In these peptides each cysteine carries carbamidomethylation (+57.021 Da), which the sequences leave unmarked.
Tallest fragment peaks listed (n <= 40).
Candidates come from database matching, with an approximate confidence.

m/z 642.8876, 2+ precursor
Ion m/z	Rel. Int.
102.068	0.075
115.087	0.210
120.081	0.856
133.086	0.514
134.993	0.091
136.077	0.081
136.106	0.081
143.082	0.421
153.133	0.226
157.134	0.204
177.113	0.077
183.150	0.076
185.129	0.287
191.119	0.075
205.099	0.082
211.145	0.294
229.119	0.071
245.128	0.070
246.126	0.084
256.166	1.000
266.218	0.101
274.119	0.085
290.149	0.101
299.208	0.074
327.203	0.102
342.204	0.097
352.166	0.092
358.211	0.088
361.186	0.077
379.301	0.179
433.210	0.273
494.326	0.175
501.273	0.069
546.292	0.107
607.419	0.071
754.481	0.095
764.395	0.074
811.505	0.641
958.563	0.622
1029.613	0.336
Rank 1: AALAFGFLDLLK[+6.0201]
Probability: 99%
Mods: a heavy SILAC label on K12 | Monoisotopic mass: 1283.7585 Da | Error: +1.7 ppm | Explained intensity: 76% | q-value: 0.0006
Fragment assignments:
  115.087 a2
  120.081 imm F
  136.106 y1-NH3
  143.082 b2
  153.133 y1
  157.134 internal AL-CO
  185.129 internal AL
  205.099 internal FG
  229.119 internal LD
  256.166 b3
  266.218 y2
  299.208 a4
  327.203 b4
  342.204 internal LDL
  352.166 internal FGF
  379.301 y3
  433.210 internal GFLD
  494.326 y4
  607.419 y5
  754.481 y6
  811.505 y7
  958.563 y8
  1029.613 y9

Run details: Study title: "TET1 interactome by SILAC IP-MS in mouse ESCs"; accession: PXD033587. Material from Mus musculus was analysed. Proteins were subjected to digestion with trypsin. Instrument: LTQ Orbitrap Velos, HCD.